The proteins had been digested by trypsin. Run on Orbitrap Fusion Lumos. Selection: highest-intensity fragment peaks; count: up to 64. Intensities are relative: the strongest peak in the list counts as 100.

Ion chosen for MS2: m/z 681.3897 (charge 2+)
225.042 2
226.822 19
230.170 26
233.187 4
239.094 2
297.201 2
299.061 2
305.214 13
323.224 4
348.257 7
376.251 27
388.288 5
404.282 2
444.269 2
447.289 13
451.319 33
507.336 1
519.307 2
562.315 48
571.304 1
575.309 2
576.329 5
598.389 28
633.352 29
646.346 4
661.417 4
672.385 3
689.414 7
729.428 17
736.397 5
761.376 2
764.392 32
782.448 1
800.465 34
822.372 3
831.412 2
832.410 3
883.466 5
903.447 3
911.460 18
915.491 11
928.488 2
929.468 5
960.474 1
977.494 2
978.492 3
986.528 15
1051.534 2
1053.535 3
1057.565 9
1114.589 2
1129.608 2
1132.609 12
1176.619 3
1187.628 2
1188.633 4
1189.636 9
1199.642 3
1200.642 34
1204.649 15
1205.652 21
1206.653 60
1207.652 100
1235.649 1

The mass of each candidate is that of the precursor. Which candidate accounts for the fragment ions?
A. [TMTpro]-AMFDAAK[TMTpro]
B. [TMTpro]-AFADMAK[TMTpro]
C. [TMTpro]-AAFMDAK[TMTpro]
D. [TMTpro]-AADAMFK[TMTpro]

[TMTpro]-AADAMFK[TMTpro], labeled D. Matching b and y ions: 4 for A, 4 for B, 6 for C and 12 for D.

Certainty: secure, 99%
Assigned peaks: 305.214: whole tag; 348.257: a1; 376.251: b1; 447.289: b2; 451.319: y1; 562.315: b3; 598.389: y2; 633.352: b4; 672.385: precursor-18^2+; 729.428: y3; 736.397: a5; 764.392: b5; 800.465: y4; 883.466: a6; 911.460: b6; 915.491: y5; 986.528: y6